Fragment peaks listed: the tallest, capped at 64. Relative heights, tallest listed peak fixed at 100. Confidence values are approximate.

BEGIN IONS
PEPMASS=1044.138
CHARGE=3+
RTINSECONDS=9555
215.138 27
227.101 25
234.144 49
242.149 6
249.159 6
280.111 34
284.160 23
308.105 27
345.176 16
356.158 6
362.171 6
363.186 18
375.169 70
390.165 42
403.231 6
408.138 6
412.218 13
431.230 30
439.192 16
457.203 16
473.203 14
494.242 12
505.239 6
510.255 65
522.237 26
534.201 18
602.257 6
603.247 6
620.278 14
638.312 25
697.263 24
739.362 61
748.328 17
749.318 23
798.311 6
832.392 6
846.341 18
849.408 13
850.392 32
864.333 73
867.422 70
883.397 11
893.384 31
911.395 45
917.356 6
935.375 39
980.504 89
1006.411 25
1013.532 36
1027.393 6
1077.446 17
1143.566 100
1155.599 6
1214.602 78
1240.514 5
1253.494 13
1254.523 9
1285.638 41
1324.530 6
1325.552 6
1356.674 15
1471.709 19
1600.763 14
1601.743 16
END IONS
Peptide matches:
1) TIC[+57.0215]FPEYPGSNTYEDAAAYIQTQFESK (secure)
Intensity explained: 69% | Backbone bonds with an ion: 17 of 26 | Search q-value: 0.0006 | Measured neutral mass: 3129.392 Da | Order not shown by the fragments: T1-I2, P5-E6, P8-E14, S26-K27
Labelled peaks: b_2 at 215.138, int PE at 227.101, y_2 at 234.144, int IQ at 242.149, int C[+57.0215]F-CO at 280.111, int C[+57.0215]F at 308.105, y_3-H2O at 345.176, int PGSN at 356.158, y_3 at 363.186, b_3 at 375.169, int PEY at 390.165, int YED at 408.138, int PGSNT at 457.203, a_4 at 494.242, int QTQF at 505.239, y_4 at 510.255, b_4 at 522.237, int C[+57.0215]FPE at 534.201, y_5 at 638.312, y_6 at 739.362, b_6 at 748.328, y_7-H2O at 849.408, y_7-NH3 at 850.392, y_7 at 867.422, a_7 at 883.397, b_7-H2O at 893.384, b_7 at 911.395, y_8 at 980.504, y_9 at 1143.566, y_10 at 1214.602, y_11 at 1285.638, y_12 at 1356.674, y_13 at 1471.709

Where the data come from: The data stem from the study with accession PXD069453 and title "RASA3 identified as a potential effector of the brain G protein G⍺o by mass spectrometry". Sample from Mus musculus. Sample details: material: whole brain lysate immunoprecipitate; treatment: anti-Gαo IP, GDP; dose: 100 µM nucleotide; extract: gel plug in-gel tryptic digest. The proteins were cleaved with trypsin. Measured on Q Exactive Plus.